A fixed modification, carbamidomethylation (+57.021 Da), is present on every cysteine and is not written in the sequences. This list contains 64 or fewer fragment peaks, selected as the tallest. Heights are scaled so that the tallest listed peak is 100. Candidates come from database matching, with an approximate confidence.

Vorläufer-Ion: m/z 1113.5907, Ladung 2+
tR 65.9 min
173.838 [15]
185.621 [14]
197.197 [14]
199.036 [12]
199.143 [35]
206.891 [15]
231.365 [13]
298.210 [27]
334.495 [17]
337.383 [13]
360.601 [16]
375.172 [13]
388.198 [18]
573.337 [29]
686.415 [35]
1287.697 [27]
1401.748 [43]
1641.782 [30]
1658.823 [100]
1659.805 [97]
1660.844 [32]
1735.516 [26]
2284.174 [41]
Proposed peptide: VVVVGNPCNTNCLILANQIK - highly likely
Modifications: only the fixed ones
Calculated mass: 2225.1660 Da
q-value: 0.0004
Neutral mass: 2225.167 Da
Peaks accounted for:
173.838 [15] "none"
185.621 [14] "none"
197.197 [14] "none"
199.036 [12] "none"
199.143 [35] "b2"
206.891 [15] "none"
231.365 [13] "none"
298.210 [27] "b3"
334.495 [17] "none"
337.383 [13] "none"
360.601 [16] "none"
375.172 [13] "none"
388.198 [18] "none"
573.337 [29] "y5"
686.415 [35] "y6"
1287.697 [27] "y11"
1401.748 [43] "y12"
1641.782 [30] "none"
1658.823 [100] "y14"
1659.805 [97] "none"
1660.844 [32] "none"
1735.516 [26] "none"
2284.174 [41] "none"

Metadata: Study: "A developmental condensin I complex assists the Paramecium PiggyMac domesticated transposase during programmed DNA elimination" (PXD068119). Material from Paramecium tetraurelia was analysed. Digestion protease: trypsin. Data acquired on timsTOF Pro 2.